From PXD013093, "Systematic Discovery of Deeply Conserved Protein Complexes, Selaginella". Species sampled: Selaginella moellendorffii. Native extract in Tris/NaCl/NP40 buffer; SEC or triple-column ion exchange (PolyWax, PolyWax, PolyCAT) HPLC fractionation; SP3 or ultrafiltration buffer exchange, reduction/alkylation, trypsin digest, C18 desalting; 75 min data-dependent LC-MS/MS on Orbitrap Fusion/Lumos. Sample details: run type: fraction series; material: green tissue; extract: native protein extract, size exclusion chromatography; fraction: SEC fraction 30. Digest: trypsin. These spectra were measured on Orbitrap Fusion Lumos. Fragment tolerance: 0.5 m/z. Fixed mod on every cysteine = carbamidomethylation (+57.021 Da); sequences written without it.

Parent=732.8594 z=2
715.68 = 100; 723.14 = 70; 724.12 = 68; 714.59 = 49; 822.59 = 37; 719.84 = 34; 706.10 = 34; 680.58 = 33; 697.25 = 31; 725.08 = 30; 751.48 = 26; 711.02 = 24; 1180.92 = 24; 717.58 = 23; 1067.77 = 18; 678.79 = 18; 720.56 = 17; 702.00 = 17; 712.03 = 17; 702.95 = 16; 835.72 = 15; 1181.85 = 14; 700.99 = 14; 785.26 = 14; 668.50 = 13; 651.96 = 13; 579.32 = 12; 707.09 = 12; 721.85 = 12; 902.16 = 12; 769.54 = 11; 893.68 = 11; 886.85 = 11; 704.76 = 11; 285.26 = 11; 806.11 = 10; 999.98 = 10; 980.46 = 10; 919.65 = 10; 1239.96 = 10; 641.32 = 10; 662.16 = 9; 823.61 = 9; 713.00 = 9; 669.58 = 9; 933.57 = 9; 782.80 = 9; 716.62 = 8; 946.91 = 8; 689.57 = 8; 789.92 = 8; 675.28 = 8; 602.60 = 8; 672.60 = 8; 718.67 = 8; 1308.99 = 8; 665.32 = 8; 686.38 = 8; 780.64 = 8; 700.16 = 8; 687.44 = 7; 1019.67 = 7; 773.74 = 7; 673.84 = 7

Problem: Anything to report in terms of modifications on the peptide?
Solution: Yes. What should be reported: oxidation on M13.

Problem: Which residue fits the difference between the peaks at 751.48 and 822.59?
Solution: The residue mass of alanine (A) is 71.04, which matches the gap of 71.11.

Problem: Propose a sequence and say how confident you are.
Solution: NGILSSAAATDAM[+15.9949]AR (99%)

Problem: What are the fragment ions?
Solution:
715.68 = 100 [?]; 723.14 = 70 [?]; 724.12 = 68 [?]; 714.59 = 49 [b8]; 822.59 = 37 [y8]; 719.84 = 34 [?]; 706.10 = 34 [?]; 680.58 = 33 [y6]; 697.25 = 31 [?]; 725.08 = 30 [?]; 751.48 = 26 [y7]; 711.02 = 24 [?]; 1180.92 = 24 [y12]; 717.58 = 23 [?]; 1067.77 = 18 [y11]; 678.79 = 18 [?]; 720.56 = 17 [?]; 702.00 = 17 [?]; 712.03 = 17 [?]; 702.95 = 16 [?]; 835.72 = 15 [?]; 1181.85 = 14 [y12 13C]; 700.99 = 14 [?]; 785.26 = 14 [?]; 668.50 = 13 [?]; 651.96 = 13 [?]; 579.32 = 12 [y5]; 707.09 = 12 [?]; 721.85 = 12 [?]; 902.16 = 12 [?]; 769.54 = 11 [?]; 893.68 = 11 [y9]; 886.85 = 11 [b10]; 704.76 = 11 [?]; 285.26 = 11 [b3]; 806.11 = 10 [?]; 999.98 = 10 [?]; 980.46 = 10 [y10]; 919.65 = 10 [?]; 1239.96 = 10 [?]; 641.32 = 10 [?]; 662.16 = 9 [?]; 823.61 = 9 [y8 13C]; 713.00 = 9 [?]; 669.58 = 9 [?]; 933.57 = 9 [?]; 782.80 = 9 [?]; 716.62 = 8 [?]; 946.91 = 8 [?]; 689.57 = 8 [?]; 789.92 = 8 [?]; 675.28 = 8 [?]; 602.60 = 8 [?]; 672.60 = 8 [?]; 718.67 = 8 [?]; 1308.99 = 8 [?]; 665.32 = 8 [?]; 686.38 = 8 [?]; 780.64 = 8 [?]; 700.16 = 8 [?]; 687.44 = 7 [?]; 1019.67 = 7 [?]; 773.74 = 7 [?]; 673.84 = 7 [?]